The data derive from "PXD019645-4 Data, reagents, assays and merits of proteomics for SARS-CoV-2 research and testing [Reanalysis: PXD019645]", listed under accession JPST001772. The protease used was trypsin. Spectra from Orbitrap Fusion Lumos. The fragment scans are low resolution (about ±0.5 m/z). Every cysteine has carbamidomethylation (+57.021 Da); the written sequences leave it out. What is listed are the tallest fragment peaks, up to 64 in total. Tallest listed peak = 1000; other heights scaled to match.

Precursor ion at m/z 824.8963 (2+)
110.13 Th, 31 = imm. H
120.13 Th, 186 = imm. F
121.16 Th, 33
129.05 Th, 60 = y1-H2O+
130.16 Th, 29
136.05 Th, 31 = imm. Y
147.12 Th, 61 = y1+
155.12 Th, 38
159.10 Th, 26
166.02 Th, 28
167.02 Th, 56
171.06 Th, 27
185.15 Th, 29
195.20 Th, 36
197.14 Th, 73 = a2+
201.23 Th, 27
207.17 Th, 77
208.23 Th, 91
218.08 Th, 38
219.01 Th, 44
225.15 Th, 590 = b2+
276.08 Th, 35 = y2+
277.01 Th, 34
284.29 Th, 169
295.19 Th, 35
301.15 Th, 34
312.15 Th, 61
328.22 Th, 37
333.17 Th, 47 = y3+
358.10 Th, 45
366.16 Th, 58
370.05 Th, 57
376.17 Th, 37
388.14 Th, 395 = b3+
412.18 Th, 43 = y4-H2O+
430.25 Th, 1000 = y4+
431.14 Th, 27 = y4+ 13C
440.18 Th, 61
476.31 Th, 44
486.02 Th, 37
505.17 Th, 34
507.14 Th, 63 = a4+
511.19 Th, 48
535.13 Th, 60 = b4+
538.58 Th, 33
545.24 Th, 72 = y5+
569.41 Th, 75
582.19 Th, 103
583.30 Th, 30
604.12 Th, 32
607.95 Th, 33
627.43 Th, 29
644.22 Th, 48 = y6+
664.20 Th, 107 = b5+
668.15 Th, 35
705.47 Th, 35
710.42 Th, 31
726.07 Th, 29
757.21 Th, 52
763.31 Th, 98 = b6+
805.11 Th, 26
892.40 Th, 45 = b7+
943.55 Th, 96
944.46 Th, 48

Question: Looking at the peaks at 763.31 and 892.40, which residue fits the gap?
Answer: A residue mass of 129.04, that of glutamate (E), matches the observed gap of 129.09.

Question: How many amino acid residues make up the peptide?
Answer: Length: 14 residues.

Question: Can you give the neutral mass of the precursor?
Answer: 1647.778 Da, which is the difference m/z − 1.00728 multiplied by 2.

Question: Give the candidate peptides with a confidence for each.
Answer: SHYFEVEIVDPGEK (confidence 0.99)

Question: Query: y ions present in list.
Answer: y1, y2, y3, y4, y5 and y6.

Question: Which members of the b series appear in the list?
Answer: b2, b3, b4, b5, b6 and b7.

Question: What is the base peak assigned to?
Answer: Ion y4+ is the peak at m/z 430.25: the last 4 residues (PGEK), charge 1+.

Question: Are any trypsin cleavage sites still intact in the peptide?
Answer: No missed cleavages.